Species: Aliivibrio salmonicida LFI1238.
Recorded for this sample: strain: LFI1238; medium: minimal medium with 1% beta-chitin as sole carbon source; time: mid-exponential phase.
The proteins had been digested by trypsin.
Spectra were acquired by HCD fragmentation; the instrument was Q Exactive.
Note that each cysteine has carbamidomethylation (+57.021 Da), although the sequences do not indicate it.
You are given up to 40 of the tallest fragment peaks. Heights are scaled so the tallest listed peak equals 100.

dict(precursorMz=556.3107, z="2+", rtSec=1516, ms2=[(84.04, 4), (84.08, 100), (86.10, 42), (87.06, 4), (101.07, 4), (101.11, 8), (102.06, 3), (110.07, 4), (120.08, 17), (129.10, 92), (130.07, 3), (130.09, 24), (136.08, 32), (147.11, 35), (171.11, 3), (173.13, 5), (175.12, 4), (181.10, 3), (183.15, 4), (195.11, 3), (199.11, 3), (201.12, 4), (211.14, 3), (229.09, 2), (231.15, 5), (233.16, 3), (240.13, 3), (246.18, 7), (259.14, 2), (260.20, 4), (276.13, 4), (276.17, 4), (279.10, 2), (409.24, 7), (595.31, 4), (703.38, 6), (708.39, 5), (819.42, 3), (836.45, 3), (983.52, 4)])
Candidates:
1) KFQLADYVK 99%
Molecular formula: C53H82N12O14; Mass error: -0.4 ppm; Share of listed intensity explained: 87%; Source protein: Small heat shock protein (ibpA, B6EGS9); Location: 98-106; Species: Aliivibrio salmonicida; Neutral mass: 1110.607 Da
Ions assigned:
immonium Q-NH3: 84.04
immonium K-NH3: 84.08
immonium L/I: 86.10
immonium Q: 101.07
a1: 101.11
immonium F: 120.08
y1-H2O: 129.10
y1-NH3: 130.09
immonium Y: 136.08
y1: 147.11
y2: 246.18
b2-NH3: 259.14
int(FQ): 276.13
b2: 276.17
int(DY): 279.10
y3: 409.24
y5: 595.31
b6: 703.38
y6: 708.39
y7-NH3: 819.42
y7: 836.45
y8: 983.52